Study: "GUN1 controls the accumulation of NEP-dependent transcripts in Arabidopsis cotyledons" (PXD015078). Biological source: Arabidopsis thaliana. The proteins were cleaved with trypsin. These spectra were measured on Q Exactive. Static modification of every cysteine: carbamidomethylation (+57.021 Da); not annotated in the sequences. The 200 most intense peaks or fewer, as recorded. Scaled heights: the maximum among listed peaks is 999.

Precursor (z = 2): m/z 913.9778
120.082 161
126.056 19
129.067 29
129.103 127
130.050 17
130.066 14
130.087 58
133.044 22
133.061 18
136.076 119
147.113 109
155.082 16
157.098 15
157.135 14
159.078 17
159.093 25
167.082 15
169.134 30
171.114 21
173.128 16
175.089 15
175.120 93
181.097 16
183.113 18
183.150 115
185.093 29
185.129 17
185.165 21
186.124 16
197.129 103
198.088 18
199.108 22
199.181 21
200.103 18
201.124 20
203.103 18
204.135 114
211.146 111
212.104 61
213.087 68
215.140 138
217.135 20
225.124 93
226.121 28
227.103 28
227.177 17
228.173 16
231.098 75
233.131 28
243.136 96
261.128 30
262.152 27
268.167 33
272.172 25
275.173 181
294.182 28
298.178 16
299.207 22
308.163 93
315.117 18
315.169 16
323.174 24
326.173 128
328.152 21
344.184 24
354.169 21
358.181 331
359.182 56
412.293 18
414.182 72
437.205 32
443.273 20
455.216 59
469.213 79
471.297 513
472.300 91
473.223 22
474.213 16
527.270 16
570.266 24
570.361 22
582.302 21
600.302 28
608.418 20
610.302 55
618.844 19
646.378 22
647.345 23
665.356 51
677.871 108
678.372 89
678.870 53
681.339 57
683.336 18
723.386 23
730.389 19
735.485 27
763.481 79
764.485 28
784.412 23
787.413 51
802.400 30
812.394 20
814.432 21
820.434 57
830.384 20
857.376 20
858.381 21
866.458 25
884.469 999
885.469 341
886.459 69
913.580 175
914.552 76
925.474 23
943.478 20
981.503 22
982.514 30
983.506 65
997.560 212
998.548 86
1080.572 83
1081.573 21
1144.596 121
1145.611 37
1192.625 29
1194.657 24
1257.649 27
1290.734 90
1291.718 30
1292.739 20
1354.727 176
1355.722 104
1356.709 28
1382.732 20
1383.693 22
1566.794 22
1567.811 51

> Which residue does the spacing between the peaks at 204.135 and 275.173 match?
A residue mass of 71.037, that of alanine (A), matches the observed gap of 71.038.

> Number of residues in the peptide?
Its length is 17 residues.

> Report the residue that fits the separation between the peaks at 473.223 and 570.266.
Observed 97.043, residue mass 97.053, matched to proline (P).

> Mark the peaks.
  129.067 internal AG
  129.103 y1-H2O
  130.087 y1-NH3
  133.044 immonium C(cam)
  147.113 y1
  155.082 internal PG
  169.134 internal VP-CO
  171.114 internal VA
  183.150 internal PL-CO
  186.124 y2-H2O
  197.129 internal VP
  199.108 internal EP-CO
  203.103 internal TE-CO
  204.135 y2
  211.146 internal PL
  213.087 internal TE-H2O
  215.140 a2
  225.124 b2-H2O
  227.103 internal EP
  231.098 internal TE
  233.131 internal LM(+15.99)-CO
  243.136 b2
  261.128 internal LM(+15.99)
  268.167 internal LPG
  275.173 y3
  326.173 b3-H2O
  328.152 internal TEP
  344.184 b3
  358.181 internal PLM(+15.99)
  359.182 internal PLM(+15.99)+i
  414.182 internal PGCV
  455.216 b4-H2O
  471.297 y5
  472.300 y5+i
  473.223 b4
  570.266 b5
  570.361 y6
  610.302 internal PGCVPV
  665.356 b6-H2O
  677.871 y13²⁺
  678.372 y13²⁺+i
  678.870 y13²⁺+2i
  730.389 y7
  784.412 y15-NH3²⁺
  787.413 y8
  802.400 a7
  812.394 b7-H2O
  830.384 b7
  884.469 y9
  885.469 y9+i
  925.474 b8-H2O
  943.478 b8
  997.560 y10
  1144.596 y11
  1257.649 y12
  1290.734 y13-CH4SO
  1354.727 y13
  1355.722 y13+i
  1566.794 y15-H2O
  1567.811 y15-NH3

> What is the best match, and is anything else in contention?
ELTEPLM(+15.99)LPGCVPVAGK
Confidence: 99%
Also possible: -

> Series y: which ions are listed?
y1, y2, y3, y5, y6, y7, y8, y9, y10, y11, y12 and y13.

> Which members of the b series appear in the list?
b2, b3, b4, b5, b7 and b8.

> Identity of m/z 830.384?
m/z 830.384: b7, the first 7 residues (ELTEPLM), charge 1+.

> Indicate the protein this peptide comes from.
UDP-glycosyltransferase 72B1 (UGT72B1, Q9M156), residues 164 to 180; the same sequence is also encoded elsewhere (other genes: 3).